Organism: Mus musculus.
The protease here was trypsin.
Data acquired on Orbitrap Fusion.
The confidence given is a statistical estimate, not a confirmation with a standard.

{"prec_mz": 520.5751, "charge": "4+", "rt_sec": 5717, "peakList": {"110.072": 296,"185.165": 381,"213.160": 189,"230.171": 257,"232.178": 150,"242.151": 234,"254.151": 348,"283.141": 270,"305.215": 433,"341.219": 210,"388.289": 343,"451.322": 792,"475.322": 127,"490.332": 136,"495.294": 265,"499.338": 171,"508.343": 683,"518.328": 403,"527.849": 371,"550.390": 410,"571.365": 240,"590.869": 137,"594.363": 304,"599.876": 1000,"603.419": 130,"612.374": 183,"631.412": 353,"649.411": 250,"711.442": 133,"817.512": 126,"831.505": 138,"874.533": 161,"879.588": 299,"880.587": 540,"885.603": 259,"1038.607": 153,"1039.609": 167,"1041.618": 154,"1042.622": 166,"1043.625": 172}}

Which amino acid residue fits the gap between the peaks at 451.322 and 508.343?
The residue mass of glycine (G) is 57.021, which matches the gap of 57.021.

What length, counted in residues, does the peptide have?
16 amino acid residues.

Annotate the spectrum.
y1 451.322
y2 508.343
y4²⁺ 499.338
y5²⁺ 527.849
y6²⁺ 571.365
y7²⁺ 599.876
y8²⁺ 649.411
b2 213.160
b3 341.219
b6 612.374
b7 711.442
y2-H2O 490.332
y7-H2O²⁺ 590.869
b5-H2O 495.294
b6-H2O 594.363
a2 185.165
internal-LQ 242.151
tag ion 305.215

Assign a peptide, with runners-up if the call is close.
VLQATVVAVGSGGK[+304.2071]GK[+304.2071], 99%

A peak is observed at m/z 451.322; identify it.
The ion y1 accounts for m/z 451.322: the last residue (K), charge 1+.

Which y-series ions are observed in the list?
y1, y2, y4, y5, y6, y7 and y8.